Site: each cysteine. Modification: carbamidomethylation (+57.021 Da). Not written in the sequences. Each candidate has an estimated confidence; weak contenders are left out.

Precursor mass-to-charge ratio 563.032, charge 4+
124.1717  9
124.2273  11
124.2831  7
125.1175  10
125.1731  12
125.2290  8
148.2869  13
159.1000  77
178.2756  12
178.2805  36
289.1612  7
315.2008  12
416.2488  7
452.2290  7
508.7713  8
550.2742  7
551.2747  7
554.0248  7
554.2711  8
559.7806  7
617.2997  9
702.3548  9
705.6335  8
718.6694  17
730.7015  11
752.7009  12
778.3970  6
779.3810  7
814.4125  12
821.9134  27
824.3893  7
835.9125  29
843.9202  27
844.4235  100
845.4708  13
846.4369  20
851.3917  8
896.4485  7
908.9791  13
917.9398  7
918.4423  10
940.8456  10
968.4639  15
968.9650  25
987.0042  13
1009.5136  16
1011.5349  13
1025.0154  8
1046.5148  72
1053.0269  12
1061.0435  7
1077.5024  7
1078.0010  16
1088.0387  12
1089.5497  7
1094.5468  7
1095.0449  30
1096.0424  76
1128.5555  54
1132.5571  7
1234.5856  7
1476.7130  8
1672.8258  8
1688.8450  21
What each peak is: 159.1000 (z1 +R), 315.2008 (z2 +R), 416.2488 (z3 +T), 452.2290 (z7++), 508.7713 (z8++ +L), 1234.5856 (c12), 1476.7130 (c14 +LE), 917.9398 (c17++ +SDR), 968.4639 (c18++ +T), 1046.5148 (c19++ +R), 918.4423 (c17++ M+1), 968.9650 (c18++ M+1)
Best hit: ESNSSLTGQLAELESDRTRR
Conf.: highly likely
Alternative assignments: none
Molecular formula: C89H153N31O37; Calculated monoisotopic mass: 2248.1044 Da; Share of listed intensity explained: 24%; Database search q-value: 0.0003; Source protein: Coiled-coil domain-containing protein 136 (Ccdc136, Q3TVA9); Position in protein: 242-261; Neutral mass: 2248.099 Da; Order not shown by the fragments: E1-E12, S15-R17

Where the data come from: Source organism: Mus musculus. The sample: material: hippocampal synaptosomes; treatment: DSSO cross-linking. Cleaved with trypsin. The fragmentation method was ETD, and the measurements were made on LTQ Orbitrap.